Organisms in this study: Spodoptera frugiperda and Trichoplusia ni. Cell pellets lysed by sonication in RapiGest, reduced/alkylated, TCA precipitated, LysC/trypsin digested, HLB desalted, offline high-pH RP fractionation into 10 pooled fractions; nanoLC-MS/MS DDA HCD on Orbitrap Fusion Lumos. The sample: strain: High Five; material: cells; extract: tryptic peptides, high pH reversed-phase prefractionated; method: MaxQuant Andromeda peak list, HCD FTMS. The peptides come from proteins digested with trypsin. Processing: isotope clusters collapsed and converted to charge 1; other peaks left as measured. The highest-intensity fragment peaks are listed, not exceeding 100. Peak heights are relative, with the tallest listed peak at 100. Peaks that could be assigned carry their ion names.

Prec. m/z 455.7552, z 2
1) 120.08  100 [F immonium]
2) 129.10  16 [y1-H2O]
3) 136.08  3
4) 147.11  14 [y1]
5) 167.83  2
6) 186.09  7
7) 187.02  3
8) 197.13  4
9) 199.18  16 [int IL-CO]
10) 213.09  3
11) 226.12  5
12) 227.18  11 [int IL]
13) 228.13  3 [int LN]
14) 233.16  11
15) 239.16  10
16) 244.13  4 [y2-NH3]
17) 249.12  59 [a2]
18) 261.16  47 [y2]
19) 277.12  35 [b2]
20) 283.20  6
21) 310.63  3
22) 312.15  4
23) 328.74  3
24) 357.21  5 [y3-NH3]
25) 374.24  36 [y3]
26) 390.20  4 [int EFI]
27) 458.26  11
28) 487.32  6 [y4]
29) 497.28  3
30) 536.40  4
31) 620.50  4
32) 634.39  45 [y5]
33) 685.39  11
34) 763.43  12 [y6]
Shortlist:
1. FEFILNK [0.99]
Elemental formula: C45H67N9O11
Calculated monoisotopic mass: 909.4960 Da
Error: -0.2 ppm
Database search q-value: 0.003
Neutral mass: 909.496 Da